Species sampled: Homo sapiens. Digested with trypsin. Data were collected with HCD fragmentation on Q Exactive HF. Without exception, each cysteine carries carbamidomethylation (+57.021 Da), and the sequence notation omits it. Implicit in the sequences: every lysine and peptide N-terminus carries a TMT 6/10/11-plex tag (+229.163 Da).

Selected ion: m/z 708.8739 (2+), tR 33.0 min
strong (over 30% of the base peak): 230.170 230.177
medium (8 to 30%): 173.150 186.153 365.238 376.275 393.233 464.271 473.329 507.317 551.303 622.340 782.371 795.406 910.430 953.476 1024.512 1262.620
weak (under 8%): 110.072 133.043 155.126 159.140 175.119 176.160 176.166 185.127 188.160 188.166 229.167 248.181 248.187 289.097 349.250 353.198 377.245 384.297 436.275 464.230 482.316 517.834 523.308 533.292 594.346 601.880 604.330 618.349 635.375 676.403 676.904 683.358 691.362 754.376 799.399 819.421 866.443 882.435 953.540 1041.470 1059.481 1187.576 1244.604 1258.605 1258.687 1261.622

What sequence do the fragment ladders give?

In neutral form, the 2+ precursor at m/z 708.8739 has a mass of 1415.733 Da.

Take water plus a proton (19.018) as the start and read the y series from the C-terminus:
y1 376.275: +357.257 = K(+229.16)
y2 507.317: +131.042 = M
y3 635.375: +128.058 = Q
y4 795.406: +160.031 = C(+57.02)
y5 866.443: +71.037 = A
y6 953.476: +87.033 = S
y7 1024.512: +71.036 = A
Last y ion to MH+: 392.23 = Y with the terminal +229.16

b ladder, read from the N-terminal end, beginning with a proton (1.007):
b1 393.233: +392.226 = Y with the terminal +229.16
b2 464.271: +71.038 = A
b3 551.303: +87.032 = S
b4 622.340: +71.037 = A
b5 782.371: +160.031 = C(+57.02)
b6 910.430: +128.059 = Q
b7 1041.470: +131.040 = M
Going from the last b ion to the whole peptide (MH+ minus water): 357.26 = K(+229.16)

The peptide YASACQMK is the match, with a theoretical mass of 1415.731 Da.

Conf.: confident, 99%
Fragment matches: 133.043 (imm(C(cam))), 230.170 (tag ion), 365.238 (a(1)), 376.275 (y(1)), 393.233 (b(1)), 436.275 (a(2)), 464.271 (b(2)), 507.317 (y(2)), 523.308 (a(3)), 533.292 (b(3)-H2O), 551.303 (b(3)), 594.346 (a(4)), 604.330 (b(4)-H2O), 618.349 (y(3)-NH3), 622.340 (b(4)), 635.375 (y(3)), 754.376 (a(5)), 782.371 (b(5)), 795.406 (y(4)), 866.443 (y(5)), 882.435 (a(6)), 910.430 (b(6)), 953.476 (y(6)), 1024.512 (y(7)), 1041.470 (b(7))